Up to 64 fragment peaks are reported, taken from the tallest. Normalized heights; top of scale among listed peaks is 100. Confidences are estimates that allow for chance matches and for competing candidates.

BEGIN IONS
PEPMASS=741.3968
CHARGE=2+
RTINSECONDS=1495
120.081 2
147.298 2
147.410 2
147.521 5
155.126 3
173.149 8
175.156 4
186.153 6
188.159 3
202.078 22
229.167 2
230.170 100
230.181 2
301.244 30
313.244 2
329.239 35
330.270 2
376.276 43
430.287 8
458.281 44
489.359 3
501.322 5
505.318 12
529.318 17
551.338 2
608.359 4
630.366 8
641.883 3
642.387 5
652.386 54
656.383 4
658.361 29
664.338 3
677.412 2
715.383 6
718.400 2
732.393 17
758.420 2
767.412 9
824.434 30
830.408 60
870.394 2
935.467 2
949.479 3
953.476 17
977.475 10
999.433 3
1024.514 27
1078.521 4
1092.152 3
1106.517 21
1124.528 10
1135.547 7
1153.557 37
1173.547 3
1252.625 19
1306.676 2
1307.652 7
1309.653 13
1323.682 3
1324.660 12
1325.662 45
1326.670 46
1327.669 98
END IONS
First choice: [+229.1629]-VEAEGDFEK[+229.1629]
Posterior probability: 99%
Mods: a TMT 6/10/11-plex tag on the N-terminus and a TMT 6/10/11-plex tag on K9 | Chemical formula: C60[13C]8H106N12[15N]2O22 | Precursor mass error: -1.7 ppm | Backbone bonds with an ion: 8 of 8 | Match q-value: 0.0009 | Residues whose order the peaks leave open: none
Assigned peaks: 376.276 = y1; 505.318 = y2; 652.386 = y3; 767.412 = y4; 824.434 = y5; 953.476 = y6; 1024.514 = y7; 1153.557 = y8; 329.239 = b1; 458.281 = b2; 529.318 = b3; 658.361 = b4; 715.383 = b5; 830.408 = b6; 977.475 = b7; 1106.517 = b8; 935.467 = y6-H2O; 1135.547 = y8-H2O; 301.244 = a1; 430.287 = a2; 501.322 = a3; 630.366 = a4; 949.479 = a7; 1078.521 = a8; 732.393 = parent-H2O++; 120.081 = immonium F; 230.170 = intact tag

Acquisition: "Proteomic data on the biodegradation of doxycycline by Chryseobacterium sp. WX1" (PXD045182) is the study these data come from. organism=Chryseobacterium sp. P567. The sample: strain: WX1; material: cells; time: 24 h; medium: doxycycline degradation medium. Cleaved with trypsin. Acquired on Orbitrap Exploris 480 with HCD.